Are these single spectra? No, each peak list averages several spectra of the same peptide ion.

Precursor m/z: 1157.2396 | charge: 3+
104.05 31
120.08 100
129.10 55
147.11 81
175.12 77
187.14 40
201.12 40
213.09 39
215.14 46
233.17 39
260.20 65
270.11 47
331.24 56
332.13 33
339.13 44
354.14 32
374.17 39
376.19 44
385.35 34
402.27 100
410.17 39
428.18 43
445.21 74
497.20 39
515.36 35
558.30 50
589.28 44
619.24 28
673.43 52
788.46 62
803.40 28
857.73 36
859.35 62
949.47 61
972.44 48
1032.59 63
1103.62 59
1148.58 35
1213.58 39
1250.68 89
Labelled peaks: [(147.11, "y(1)"), (260.20, "y(2)"), (331.24, "y(3)"), (402.27, "y(4)"), (515.36, "y(5)"), (673.43, "y(7)"), (788.46, "y(8)"), (1032.59, "y(10)"), (1103.62, "y(11)"), (1250.68, "y(12)"), (376.19, "b(3)"), (949.47, "b(9)"), (129.10, "y(1)-18"), (445.21, "b(4)-18"), (558.30, "b(5)-18"), (233.17, "a(2)"), (187.14, "IT-28 internal"), (201.12, "SI internal"), (213.09, "PD internal"), (215.14, "IT internal"), (270.11, "PDG internal"), (374.17, "TSNA internal"), (428.18, "PDGSA internal"), (104.05, "M immonium"), (120.08, "F immonium")]
Candidate: IFDSITSNAVAEPDGSASETNLFAMLDSAIAALK (prob. 0.90)
Mods: none; Molecular formula: C151H241N37O54S; Share of listed intensity explained: 70%; Cleavages seen: 12 of 33; Source protein: Flagellar hook-associated protein 3 (flgL, P29744); Residues: 179-212; Residues whose order the peaks leave open: I1-D3, S4-A9, V10-L22, M25-L26, S28-A29

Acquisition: Species of origin: Escherichia coli. The data were collected using HCD fragmentation.